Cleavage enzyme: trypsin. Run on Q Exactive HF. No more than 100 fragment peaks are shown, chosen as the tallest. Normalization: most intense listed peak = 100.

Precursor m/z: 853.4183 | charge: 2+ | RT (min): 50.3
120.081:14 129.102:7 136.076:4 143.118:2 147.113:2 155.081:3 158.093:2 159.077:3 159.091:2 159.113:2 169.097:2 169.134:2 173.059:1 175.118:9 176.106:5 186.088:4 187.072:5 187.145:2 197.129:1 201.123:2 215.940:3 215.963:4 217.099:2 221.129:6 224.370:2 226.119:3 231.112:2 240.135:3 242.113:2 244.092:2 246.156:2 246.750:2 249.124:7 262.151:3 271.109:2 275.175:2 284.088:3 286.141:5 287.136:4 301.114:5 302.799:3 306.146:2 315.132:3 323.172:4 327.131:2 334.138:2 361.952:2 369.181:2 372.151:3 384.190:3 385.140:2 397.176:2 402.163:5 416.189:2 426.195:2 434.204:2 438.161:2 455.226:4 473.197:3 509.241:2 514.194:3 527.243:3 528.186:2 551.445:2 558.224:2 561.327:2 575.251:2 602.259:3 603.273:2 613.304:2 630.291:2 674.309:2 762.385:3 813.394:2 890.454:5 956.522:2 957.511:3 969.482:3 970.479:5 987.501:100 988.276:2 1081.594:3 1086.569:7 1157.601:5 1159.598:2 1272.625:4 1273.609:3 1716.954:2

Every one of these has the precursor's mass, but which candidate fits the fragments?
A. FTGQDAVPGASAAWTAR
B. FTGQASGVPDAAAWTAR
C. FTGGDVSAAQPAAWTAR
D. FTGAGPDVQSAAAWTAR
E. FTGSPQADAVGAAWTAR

A (FTGQDAVPGASAAWTAR). b and y ions matched to peaks: 11 for A, 6 for B, 4 for C, 6 for D and 4 for E.

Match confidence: 99%
Identified fragments: 987.501 -> y10, 120.081 -> Imm-F, 175.118 -> y1, 1086.569 -> y11, 249.124 -> b2, 221.129 -> a2, 970.479 -> y10-NH3, 402.163 -> internal TGQD, 1157.601 -> y12, 286.141 -> internal DAV, 890.454 -> y9, 301.114 -> internal GQD, 187.072 -> internal DA, 287.136 -> internal TGQ, 186.088 -> internal GQ, 1272.625 -> y13, 455.226 -> internal PGASAA, 155.081 -> internal PG, 372.151 -> internal GQDA, 384.190 -> internal PGASA, 226.119 -> internal PGA, 315.132 -> internal QDA, 159.077 -> internal TG, 969.482 -> y10-H2O, 762.385 -> y7, 602.259 -> b6-H2O, 306.146 -> b3, 231.112 -> b2-H2O, 434.204 -> b4, 416.189 -> b4-H2O, 158.093 -> y1-NH3, 244.092 -> internal QD, 169.134 -> internal VP-CO, 246.156 -> y2, 159.091 -> Imm-W, 197.129 -> internal VP